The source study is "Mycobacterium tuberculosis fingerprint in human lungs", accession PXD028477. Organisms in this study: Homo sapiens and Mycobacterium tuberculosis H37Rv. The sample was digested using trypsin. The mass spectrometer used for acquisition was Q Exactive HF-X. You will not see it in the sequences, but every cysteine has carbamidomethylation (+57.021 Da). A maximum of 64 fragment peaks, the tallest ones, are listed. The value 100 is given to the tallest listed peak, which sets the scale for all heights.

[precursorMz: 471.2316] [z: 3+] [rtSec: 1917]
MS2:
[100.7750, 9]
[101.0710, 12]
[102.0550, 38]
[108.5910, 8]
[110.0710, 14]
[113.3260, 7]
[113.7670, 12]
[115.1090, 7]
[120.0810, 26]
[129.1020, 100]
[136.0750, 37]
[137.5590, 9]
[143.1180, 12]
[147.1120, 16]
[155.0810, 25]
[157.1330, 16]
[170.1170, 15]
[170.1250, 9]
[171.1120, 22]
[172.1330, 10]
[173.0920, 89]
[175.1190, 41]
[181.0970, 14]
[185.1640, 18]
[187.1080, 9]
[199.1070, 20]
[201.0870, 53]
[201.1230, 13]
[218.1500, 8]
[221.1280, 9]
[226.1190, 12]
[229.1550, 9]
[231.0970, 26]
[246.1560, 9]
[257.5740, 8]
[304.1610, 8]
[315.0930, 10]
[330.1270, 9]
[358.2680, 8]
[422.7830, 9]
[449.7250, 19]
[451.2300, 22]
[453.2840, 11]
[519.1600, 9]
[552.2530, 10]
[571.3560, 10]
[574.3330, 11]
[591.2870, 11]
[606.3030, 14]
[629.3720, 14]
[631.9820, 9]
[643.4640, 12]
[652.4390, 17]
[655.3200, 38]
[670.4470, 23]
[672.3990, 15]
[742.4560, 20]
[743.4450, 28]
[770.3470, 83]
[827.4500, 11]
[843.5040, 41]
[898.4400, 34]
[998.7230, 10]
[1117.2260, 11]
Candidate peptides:
* AEEAIKN[Deamidated]GFFER (0.99)
Mods: deamidation on N7
Chemical formula: C63H94N16O21
Theoretical neutral mass: 1410.6779 Da
Precursor mass error: -3.5 ppm
Measured neutral mass: 1410.673 Da
Peak annotations: immonium E 102.0550, immonium F 120.0810, a2 173.0920, y1 175.1190, b2 201.0870, y3++ 226.1190, y2 304.1610, b3 330.1270, y7++ 449.7250, y3 451.2300, y10++ 606.3030, y5 655.3200, y6 770.3470, y7 898.4400